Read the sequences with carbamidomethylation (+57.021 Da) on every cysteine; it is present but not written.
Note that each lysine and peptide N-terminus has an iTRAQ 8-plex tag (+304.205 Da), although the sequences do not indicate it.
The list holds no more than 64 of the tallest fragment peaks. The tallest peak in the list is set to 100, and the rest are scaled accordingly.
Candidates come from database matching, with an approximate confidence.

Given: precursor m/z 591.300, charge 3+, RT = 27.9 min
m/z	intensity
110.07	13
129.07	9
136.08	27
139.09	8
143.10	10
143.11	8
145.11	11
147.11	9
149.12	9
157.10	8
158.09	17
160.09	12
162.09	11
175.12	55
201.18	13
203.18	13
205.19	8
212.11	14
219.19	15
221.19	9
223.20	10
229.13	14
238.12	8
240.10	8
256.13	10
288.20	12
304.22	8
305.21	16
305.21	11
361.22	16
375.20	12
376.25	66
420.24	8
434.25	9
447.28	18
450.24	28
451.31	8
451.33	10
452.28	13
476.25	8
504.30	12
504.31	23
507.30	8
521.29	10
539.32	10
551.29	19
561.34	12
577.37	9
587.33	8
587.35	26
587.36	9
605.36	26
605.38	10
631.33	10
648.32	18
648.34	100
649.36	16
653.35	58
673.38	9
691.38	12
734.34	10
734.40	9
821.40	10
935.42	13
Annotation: 175.12 [y1], 450.24 [y4], 551.29 [y5], 648.34 [y6], 376.25 [b1], 447.28 [b2], 504.31 [b3], 605.36 [b4], 158.09 [y1-17], 229.13 [y2-17], 631.33 [y6-17], 587.35 [b4-18], 734.40 [b5-18], 305.21 [cleaved tag]
ID: AAGTFEQDPTGFAR
Assignment confidence: 99%
Molecular formula: C71[13C]7H118N21[15N]O25; Theoretical neutral mass: 1770.8844 Da; Explained intensity: 41%; Bond coverage: 8 of 13; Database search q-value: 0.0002; Source protein: Exocyst complex component 3 like 4 (EXOC3L4, A0ABI7X174); Residues: 162-175; Organism: Felis catus; Neutral mass: 1770.878 Da

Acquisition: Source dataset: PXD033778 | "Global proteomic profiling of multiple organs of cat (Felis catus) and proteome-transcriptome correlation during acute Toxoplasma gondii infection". This sample is of Felis catus origin. The sample: time: 7 days post-infection. The enzyme used for digestion was trypsin. Analysis was carried out on TripleTOF 5600.